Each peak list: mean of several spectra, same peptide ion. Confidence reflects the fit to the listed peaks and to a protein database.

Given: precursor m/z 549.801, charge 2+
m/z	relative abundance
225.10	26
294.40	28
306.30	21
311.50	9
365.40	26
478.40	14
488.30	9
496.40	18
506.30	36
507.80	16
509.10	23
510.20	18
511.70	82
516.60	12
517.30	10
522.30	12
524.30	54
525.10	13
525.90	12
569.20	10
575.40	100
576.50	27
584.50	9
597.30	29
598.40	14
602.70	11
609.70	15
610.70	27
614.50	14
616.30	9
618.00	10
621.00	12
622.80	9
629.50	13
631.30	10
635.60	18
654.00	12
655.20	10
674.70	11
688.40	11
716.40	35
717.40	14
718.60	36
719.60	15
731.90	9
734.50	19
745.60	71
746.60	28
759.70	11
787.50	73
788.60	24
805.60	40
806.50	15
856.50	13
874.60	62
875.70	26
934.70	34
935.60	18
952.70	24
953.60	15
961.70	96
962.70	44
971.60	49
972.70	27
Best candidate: HSEGIPLAFK
Estimated probability: 99%
PTMs: none
Chemical formula: C51H79N13O14
Calculated mass: 1097.5869 Da
Share of listed intensity explained: 56%
Bonds covered: 9 of 9
Source protein: DNA repair/transcription protein mms19 (mms19, Q9UTR1)
Residues: 806-815
Taxon: Schizosaccharomyces pombe
Residues whose order the peaks leave open: none
Peak identities: b2 at 225.10 | y2 at 294.40 | y3 at 365.40 | y4 at 478.40 | b5-18 at 506.30 | b5 at 524.30 | y5 at 575.40 | y5 M+1 at 576.50 | y6 at 688.40 | b7 at 734.50 | y7 at 745.60 | y7 M+1 at 746.60 | b8-18 at 787.50 | b8-18 M+1 at 788.60 | b8 at 805.60 | b8 M+1 at 806.50 | y8 at 874.60 | y8 M+1 at 875.70 | b9-18 at 934.70 | b9-18 M+1 at 935.60 | b9 at 952.70 | b9 M+1 at 953.60 | y9 at 961.70 | y9 M+1 at 962.70

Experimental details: The sample was obtained from Schizosaccharomyces pombe. The peptide ions were fragmented by CID. MS2 resolution: low (0.5 m/z tolerance).